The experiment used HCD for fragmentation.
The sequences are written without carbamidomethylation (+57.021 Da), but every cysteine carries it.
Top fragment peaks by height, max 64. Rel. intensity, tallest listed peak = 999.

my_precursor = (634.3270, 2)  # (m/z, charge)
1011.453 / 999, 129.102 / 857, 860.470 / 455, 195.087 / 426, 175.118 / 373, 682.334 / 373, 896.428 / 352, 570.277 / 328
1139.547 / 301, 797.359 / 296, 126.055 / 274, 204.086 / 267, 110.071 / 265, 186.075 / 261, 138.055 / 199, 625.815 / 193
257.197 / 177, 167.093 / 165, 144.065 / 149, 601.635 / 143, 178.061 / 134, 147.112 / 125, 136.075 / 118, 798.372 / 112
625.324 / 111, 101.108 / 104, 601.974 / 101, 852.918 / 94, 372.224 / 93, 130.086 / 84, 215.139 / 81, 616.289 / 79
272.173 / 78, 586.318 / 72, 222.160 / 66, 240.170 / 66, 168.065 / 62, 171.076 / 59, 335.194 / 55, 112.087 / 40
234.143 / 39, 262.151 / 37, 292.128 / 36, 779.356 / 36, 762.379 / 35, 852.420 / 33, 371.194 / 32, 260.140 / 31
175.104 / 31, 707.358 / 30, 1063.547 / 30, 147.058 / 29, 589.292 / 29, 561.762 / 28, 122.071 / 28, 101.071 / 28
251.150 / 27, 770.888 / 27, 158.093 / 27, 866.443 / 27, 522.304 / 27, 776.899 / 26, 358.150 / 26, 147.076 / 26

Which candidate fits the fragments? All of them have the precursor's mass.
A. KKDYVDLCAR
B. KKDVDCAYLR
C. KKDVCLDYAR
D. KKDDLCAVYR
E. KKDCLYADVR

KKDVDCAYLR (B). The matched b and y ions number 7 for A, 11 for B, 8 for C, 7 for D and 7 for E.

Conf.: 99%
Assignments:
a1 101.108
R-NH3 immonium 112.087
Y immonium 136.075
y1-NH3 158.093
y1 175.118
b2-NH3 240.170
b2 257.197
b3 372.224
y4 522.304
y9-NH3^2 561.762
y9^2 570.277
b5 586.318
parent-H2O^2 625.324
parent-NH3^2 625.815
y5 682.334
y6-H2O 779.356
y6 797.359
y7 896.428
y8 1011.453
y9 1139.547